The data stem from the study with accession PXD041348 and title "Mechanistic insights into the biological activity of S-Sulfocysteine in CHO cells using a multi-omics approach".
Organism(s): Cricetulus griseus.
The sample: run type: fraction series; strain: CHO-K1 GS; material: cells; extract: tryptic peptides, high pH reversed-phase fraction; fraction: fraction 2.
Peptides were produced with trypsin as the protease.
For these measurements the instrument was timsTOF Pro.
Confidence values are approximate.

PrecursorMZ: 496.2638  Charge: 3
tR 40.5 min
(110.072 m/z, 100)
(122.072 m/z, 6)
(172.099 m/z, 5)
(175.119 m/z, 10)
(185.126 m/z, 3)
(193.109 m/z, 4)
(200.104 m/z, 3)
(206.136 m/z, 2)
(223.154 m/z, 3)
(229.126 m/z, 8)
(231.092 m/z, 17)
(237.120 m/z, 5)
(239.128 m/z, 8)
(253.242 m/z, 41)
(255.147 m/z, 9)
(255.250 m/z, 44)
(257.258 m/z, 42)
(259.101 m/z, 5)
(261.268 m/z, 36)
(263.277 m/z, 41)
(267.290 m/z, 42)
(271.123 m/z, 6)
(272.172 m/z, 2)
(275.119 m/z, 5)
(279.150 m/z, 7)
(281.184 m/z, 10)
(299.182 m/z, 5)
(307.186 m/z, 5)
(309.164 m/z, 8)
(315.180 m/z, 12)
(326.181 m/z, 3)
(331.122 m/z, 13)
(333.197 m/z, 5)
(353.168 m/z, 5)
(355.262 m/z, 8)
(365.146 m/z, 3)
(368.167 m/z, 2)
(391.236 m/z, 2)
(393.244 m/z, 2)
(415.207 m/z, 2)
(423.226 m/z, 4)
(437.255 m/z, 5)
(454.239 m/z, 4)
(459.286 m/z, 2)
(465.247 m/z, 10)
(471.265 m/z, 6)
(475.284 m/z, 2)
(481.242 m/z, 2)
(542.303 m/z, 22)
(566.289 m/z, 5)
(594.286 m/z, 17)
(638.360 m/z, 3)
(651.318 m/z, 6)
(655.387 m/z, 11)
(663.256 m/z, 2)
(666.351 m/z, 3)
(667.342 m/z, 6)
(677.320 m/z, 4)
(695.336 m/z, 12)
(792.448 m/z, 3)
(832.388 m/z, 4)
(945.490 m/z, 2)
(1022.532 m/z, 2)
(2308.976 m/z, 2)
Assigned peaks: y1 +R 175.119, y2 +P 272.172, y4 +QA 471.265, y5 +A 542.303, y6 +L 655.387, y7 +H 792.448, y9 +ET 1022.532, b1 +(tmtpro)-C(cam) 465.247, b2 +E 594.286, b3 +T 695.336, b4 +H 832.388, b5 +L 945.490, y2-NH3 255.147, y3-NH3 326.181, y4-NH3 454.239, y6-NH3 638.360, b3-H2O 677.320, a1 437.255, a2 566.289, a3 667.342, internal-ETHL 481.242, H immonium 110.072
Possible peptides:
* (tmtpro)-C(cam)ETHLAQAPR: almost certain, 99%
Modifications: a TMTpro tag on the N-terminus and carbamidomethylation on C1
Formula: C56[13C]7H104N18[15N]2O19S
Error: +0.9 ppm
Intensity explained: 36%
Bond coverage: 8 of 9
Taxon: Cricetulus griseus
Stretches of unproven order: Q7-A8